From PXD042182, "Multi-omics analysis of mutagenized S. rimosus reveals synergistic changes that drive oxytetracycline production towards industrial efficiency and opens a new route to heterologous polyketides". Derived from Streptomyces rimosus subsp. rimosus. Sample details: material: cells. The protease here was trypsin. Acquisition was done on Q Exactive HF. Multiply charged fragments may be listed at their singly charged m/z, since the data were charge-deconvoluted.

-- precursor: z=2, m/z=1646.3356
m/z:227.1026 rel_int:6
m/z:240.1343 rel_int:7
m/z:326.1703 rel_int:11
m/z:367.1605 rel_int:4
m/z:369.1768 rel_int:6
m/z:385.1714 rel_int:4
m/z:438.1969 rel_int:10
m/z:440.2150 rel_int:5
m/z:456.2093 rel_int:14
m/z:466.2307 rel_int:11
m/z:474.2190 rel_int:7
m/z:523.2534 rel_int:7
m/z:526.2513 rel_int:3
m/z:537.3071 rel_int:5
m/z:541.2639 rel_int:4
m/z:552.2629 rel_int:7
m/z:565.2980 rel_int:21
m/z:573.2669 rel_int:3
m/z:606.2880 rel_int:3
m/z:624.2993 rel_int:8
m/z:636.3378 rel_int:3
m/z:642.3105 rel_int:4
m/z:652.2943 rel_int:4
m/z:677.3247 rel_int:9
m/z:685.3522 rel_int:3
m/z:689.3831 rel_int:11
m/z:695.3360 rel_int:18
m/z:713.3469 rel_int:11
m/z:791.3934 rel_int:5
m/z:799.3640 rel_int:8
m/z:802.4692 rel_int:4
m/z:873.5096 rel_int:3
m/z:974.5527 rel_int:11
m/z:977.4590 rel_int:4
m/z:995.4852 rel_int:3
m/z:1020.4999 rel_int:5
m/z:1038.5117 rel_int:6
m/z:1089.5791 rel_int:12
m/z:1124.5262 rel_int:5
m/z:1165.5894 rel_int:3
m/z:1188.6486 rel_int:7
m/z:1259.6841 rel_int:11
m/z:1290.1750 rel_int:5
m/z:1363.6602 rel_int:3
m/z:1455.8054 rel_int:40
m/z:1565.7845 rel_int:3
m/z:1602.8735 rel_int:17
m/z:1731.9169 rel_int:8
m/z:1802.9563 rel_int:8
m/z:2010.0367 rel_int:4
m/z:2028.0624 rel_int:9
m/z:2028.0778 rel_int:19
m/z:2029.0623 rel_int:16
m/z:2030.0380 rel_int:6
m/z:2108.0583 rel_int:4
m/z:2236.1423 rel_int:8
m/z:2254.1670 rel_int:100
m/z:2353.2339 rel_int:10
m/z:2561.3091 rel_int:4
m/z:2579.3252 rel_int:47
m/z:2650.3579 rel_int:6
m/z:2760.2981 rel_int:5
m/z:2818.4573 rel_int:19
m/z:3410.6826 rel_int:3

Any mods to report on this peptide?
No, there is none to report.

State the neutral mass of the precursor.
3290.657 Da, from (m/z − 1.00728) × 2.

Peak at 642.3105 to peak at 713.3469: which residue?
They sit 71.0364 apart, and that matches alanine (A) (residue mass 71.0371).

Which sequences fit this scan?
EATTAPAAPEVPEPQAEFPVAVDTAISQEVVK (confidence 99%)

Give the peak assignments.
227.1026 = internal PE, 240.1343 = internal APA, 326.1703 = internal PEV, 369.1768 = internal AAPE, 385.1714 = b4-H2O, 456.2093 = b5-H2O, 466.2307 = internal PAAPE, 474.2190 = b5, 523.2534 = internal PEPQA, 552.2629 = internal PEVPE, 565.2980 = internal PAAPEV, 573.2669 = internal PQAEF, 624.2993 = b7-H2O, 642.3105 = b7, 652.2943 = internal PEPQAE, 685.3522 = a8, 689.3831 = y6, 695.3360 = b8-H2O, 713.3469 = b8, 802.4692 = y7, 873.5096 = y8, 974.5527 = y9, 1020.4999 = b11-H2O, 1038.5117 = b11, 1089.5791 = y10, 1188.6486 = y11, 1259.6841 = y12, 1290.1750 = y24(2+), 1455.8054 = y14, 1602.8735 = y15, 1731.9169 = y16, 1802.9563 = y17, 2028.0624 = y19, 2029.0623 = y19 iso1, 2236.1423 = y21-H2O, 2254.1670 = y21, 2353.2339 = y22, 2561.3091 = y24-H2O, 2579.3252 = y24, 2650.3579 = y25, 2818.4573 = y27

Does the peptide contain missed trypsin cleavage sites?
Missed cleavages: none.